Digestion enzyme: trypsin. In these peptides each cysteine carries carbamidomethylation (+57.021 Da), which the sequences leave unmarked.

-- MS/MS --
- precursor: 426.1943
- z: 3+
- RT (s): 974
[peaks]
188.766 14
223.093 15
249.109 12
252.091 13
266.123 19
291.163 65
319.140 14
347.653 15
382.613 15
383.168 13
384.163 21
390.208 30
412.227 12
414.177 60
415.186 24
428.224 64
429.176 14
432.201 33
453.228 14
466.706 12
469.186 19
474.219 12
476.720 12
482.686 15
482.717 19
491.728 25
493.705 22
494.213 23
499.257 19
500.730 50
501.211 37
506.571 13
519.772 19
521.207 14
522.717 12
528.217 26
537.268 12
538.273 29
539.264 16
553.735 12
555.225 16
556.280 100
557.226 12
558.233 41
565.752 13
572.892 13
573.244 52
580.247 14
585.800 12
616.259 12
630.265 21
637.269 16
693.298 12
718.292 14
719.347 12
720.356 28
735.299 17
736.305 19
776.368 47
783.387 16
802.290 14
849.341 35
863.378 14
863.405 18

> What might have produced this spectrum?
(ac)-AYHSGYGAHGSK, confident, 99%

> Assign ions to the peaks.
266.123 -> int GAH, 291.163 -> y3, 414.177 -> b3, 428.224 -> y4, 432.201 -> y9²⁺, 491.728 -> y10-H2O²⁺, 493.705 -> b9²⁺, 499.257 -> y5, 500.730 -> y10²⁺, 501.211 -> b4, 538.273 -> y6-H2O, 539.264 -> y6-NH3, 556.280 -> y6, 558.233 -> b5, 719.347 -> y7, 776.368 -> y8, 849.341 -> b8, 863.405 -> y9